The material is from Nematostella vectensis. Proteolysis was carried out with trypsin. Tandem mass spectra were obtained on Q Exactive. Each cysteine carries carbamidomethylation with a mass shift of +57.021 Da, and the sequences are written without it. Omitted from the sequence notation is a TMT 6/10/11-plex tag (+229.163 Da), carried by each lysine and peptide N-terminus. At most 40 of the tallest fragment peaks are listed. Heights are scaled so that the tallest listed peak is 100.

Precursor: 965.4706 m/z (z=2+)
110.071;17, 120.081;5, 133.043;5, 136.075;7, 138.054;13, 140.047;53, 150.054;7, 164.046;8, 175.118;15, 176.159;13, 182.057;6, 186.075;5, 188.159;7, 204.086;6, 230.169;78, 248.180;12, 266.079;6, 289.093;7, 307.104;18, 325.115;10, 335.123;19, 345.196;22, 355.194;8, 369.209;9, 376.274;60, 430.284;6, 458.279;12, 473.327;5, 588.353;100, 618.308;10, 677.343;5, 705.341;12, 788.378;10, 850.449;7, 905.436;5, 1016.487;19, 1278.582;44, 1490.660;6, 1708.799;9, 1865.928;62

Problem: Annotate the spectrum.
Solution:
- y1 +K, 376.27
- y3 +PD, 588.35
- y5 +FD, 850.45
- b1 +D, 345.20
- b2 +L, 458.28
- b3 +C, 618.31
- b4 +S, 705.34
- b5-CH4SO, 788.38
- b7-CH4SO, 1016.49
- b9-CH4SO, 1278.58
- b11-CH4SO, 1490.66
- a2, 430.28
- a4, 677.34
- imm(F), 120.08
- imm(C(cam)), 133.04
- cleaved tag, 230.17

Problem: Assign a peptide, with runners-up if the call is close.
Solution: DLCSM[+15.9949]IDFDPDK - 0.99